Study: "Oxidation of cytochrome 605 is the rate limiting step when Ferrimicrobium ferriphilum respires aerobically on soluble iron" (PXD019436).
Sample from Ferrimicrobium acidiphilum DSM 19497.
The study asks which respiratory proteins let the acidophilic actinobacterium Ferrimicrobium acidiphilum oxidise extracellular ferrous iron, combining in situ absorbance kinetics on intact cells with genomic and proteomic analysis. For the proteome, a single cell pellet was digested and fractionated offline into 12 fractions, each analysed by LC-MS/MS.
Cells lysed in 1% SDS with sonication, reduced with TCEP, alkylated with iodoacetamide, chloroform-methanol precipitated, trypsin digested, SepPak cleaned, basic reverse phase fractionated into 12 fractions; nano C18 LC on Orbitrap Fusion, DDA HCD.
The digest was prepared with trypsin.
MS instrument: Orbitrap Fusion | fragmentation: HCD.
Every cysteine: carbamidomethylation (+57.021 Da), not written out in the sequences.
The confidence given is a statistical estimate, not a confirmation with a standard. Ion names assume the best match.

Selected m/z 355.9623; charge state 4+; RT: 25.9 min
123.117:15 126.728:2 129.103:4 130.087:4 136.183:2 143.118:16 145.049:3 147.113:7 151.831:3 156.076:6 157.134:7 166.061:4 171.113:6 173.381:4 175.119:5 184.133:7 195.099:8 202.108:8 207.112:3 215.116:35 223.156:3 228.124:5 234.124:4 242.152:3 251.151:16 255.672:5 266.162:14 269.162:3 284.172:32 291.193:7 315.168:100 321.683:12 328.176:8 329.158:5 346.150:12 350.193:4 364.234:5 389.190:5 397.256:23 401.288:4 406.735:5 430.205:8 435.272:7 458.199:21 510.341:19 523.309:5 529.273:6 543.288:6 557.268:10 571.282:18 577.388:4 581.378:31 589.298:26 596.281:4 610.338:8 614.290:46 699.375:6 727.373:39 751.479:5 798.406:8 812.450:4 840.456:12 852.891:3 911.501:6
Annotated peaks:
y1	147.113
y2	284.172
y3	397.256
y4	510.341
y4(2+)	255.672
y5	581.378
y5(2+)	291.193
y7	751.479
b2	171.113
b5	571.282
b7	727.373
b8	840.456
b9	911.501
y1-H2O	129.103
y1-NH3	130.087
y2-H2O	266.162
a2	143.118
a5	543.288
a7	699.375
GLA internal	242.152
GRD internal	329.158
IIH internal	364.234
AIIH internal	435.272
GRDE internal	458.199
Peptide matches:
#1 LGRDEVGLAIIHK, secure, 99%
Elemental formula: C63H109N19O18 | Calculated monoisotopic mass: 1419.8198 Da | Matched intensity: 41% | Cleavages seen: 9 of 12 | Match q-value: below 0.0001 | Protein match: Translation initiation factor IF-2 (infB, A0A0D8FYI4) | Taxon: Ferrimicrobium acidiphilum | Residues whose order the peaks leave open: L1-G2, R3-E5